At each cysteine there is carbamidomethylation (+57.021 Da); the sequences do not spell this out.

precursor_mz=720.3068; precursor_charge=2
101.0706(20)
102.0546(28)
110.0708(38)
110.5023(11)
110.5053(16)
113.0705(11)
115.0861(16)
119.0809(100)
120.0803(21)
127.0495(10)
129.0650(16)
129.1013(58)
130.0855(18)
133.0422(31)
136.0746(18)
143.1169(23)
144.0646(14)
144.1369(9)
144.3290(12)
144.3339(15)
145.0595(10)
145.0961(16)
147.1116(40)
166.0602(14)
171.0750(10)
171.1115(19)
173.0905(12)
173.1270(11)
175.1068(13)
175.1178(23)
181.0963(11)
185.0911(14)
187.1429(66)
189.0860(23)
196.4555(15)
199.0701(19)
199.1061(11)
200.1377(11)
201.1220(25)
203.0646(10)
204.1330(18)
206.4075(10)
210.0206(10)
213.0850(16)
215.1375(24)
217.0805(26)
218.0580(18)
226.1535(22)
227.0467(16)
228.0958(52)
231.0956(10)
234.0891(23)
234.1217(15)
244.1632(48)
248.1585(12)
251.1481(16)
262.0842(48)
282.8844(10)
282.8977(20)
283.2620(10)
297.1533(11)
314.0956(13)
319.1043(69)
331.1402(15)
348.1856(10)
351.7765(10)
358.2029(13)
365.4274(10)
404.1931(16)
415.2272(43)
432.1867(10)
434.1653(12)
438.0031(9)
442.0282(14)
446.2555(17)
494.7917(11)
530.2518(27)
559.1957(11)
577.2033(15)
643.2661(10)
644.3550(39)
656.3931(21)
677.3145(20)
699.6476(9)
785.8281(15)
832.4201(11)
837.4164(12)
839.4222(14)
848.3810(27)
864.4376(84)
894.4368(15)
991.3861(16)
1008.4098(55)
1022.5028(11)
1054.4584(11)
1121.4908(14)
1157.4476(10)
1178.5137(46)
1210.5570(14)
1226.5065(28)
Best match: TCGLCGNFN(deam)GNPK - 99%
Modifications: deamidation on N9
Formula: C58H90N18O21S2
Theoretical neutral mass: 1438.5969 Da
Precursor mass error: +1.5 ppm
Cleavages seen: 10 of 12
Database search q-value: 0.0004
Residues whose order the peaks leave open: T1-C2, G6-N7
What each peak is:
* 120.0803 = imm. F
* 129.1013 = y1-18
* 130.0855 = y1-17
* 133.0422 = imm. C(cam)
* 147.1116 = y1
* 226.1535 = y2-18
* 234.0891 = a2
* 244.1632 = y2
* 262.0842 = b2
* 319.1043 = b3
* 331.1402 = internal CGL
* 358.2029 = y3
* 404.1931 = a4
* 415.2272 = y4
* 432.1867 = b4
* 434.1653 = internal GNFN(deam)
* 530.2518 = y5
* 677.3145 = y6
* 848.3810 = y8
* 991.3861 = y9-17
* 1008.4098 = y9
* 1121.4908 = y10
* 1178.5137 = y11

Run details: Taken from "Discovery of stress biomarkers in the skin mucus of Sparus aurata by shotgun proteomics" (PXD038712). Biological source: Sparus aurata. Conditions of this sample: material: skin mucus; treatment: repeated net-handling. Enzymatic digestion was performed using trypsin. Recorded on Q Exactive.